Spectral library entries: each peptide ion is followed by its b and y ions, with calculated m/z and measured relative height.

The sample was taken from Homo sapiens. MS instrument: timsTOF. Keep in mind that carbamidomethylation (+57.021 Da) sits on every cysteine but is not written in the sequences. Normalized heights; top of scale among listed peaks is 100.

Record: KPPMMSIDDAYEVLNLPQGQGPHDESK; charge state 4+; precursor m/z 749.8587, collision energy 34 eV
	363.187 = 11.8 [y3]
	393.206 = 12.0 [b7^2]
	450.720 = 20.8 [b8^2]
	454.248 = 24.6 [b4]
	478.214 = 25.3 [y4]
	508.233 = 15.1 [b9^2]
	541.747 = 21.0 [y10^2]
	543.752 = 14.7 [b10^2]
	590.273 = 100.0 [y11^2]
	615.273 = 14.3 [y5]
	625.283 = 25.7 [b11^2]
	646.815 = 37.7 [y12^2]
	689.805 = 9.0 [b12^2]
	703.837 = 20.4 [y13^2]
	712.326 = 21.4 [y6]
	739.339 = 18.7 [b13^2]
	760.379 = 14.9 [y14^2]
	769.348 = 13.4 [y7]
	785.405 = 21.8 [b7]
	809.913 = 19.6 [y15^2]
	852.902 = 16.9 [b15^2]
	874.434 = 19.6 [y16^2]
	900.432 = 6.9 [b8]
	909.444 = 22.8 [b16^2]
	954.428 = 5.7 [y9]
	1015.459 = 35.4 [b9]
	1082.486 = 15.9 [y10]
	1086.496 = 17.7 [b10]
	1106.511 = 12.0 [y20^2]
	1179.539 = 16.3 [y11]
	1249.559 = 11.8 [b11]
	1378.602 = 6.5 [b12]

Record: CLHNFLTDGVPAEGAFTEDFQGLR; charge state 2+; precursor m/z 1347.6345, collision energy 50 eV
	411.181 = 79.1 [b3]
	672.292 = 49.2 [b5]
	735.378 = 49.2 [y6]
	1001.451 = 100.0 [b8]
	1240.596 = 73.1 [y11]

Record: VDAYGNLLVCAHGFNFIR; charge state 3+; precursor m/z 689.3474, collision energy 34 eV
	215.103 = 100.0 [b2]
	286.140 = 43.5 [b3]
	435.271 = 43.5 [y3]
	445.735 = 36.4 [y7^2]
	561.269 = 84.4 [y9^2]
	610.803 = 96.8 [y10^2]
	667.345 = 58.4 [y11^2]
	696.383 = 37.7 [y5]
	723.887 = 74.7 [y12^2]
	733.352 = 81.2 [b7]
	753.404 = 56.5 [y6]
	780.909 = 24.0 [y13^2]
	809.420 = 57.8 [y14^2]
	890.463 = 39.0 [y7]
	890.951 = 74.7 [y15^2]
	926.470 = 89.6 [y16^2]
	961.500 = 42.2 [y8]
	983.983 = 47.4 [y17^2]
	1121.531 = 36.4 [y9]
	1220.599 = 29.9 [y10]
	1446.767 = 35.1 [y12]

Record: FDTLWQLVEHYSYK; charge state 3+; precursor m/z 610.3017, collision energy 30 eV
	310.176 = 39.1 [y2]
	364.150 = 58.3 [b3]
	463.224 = 100.0 [y7^2]
	477.234 = 53.9 [b4]
	560.271 = 52.6 [y4]
	583.796 = 44.2 [y9^2]
	635.317 = 44.2 [b10^2]
	676.835 = 87.8 [y10^2]
	697.330 = 41.7 [y5]
	733.377 = 51.3 [y11^2]
	783.901 = 82.7 [y12^2]
	791.372 = 64.1 [b6]
	826.373 = 48.7 [y6]
	841.415 = 72.4 [y13^2]
	925.441 = 68.6 [y7]
	1038.526 = 16.0 [y8]
	1166.584 = 51.9 [y9]
	1352.663 = 52.6 [y10]

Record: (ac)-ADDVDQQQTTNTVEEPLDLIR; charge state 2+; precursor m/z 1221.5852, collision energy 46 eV
	288.203 = 10.9 [y2]
	344.109 = 6.0 [b3]
	401.287 = 12.9 [y3]
	443.177 = 26.2 [b4]
	516.314 = 21.1 [y4]
	558.204 = 24.2 [b5]
	629.398 = 5.2 [y5]
	686.263 = 17.2 [b6]
	726.451 = 100.0 [y6]
	814.321 = 35.2 [b7]
	855.493 = 35.7 [y7]
	942.380 = 34.7 [b8]
	984.536 = 36.7 [y8]
	1043.428 = 21.4 [b9]
	1083.604 = 9.5 [y9]
	1144.475 = 9.4 [b10]
	1184.652 = 16.7 [y10]
	1258.518 = 6.5 [b11]
	1298.695 = 7.8 [y11]
	1359.566 = 17.3 [b12]
	1399.743 = 8.9 [y12]
	1458.634 = 7.4 [b13]
	1500.790 = 4.4 [y13]
	1587.677 = 6.7 [b14]
	1628.849 = 7.3 [y14]

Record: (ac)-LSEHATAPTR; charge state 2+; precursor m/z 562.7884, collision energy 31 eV
	373.219 = 40.6 [y3]
	444.257 = 100.0 [y4]
	509.235 = 50.9 [b4]
	545.304 = 69.7 [y5]
	580.273 = 67.3 [b5]
	616.341 = 21.2 [y6]
	753.400 = 45.5 [y7]
	882.443 = 38.8 [y8]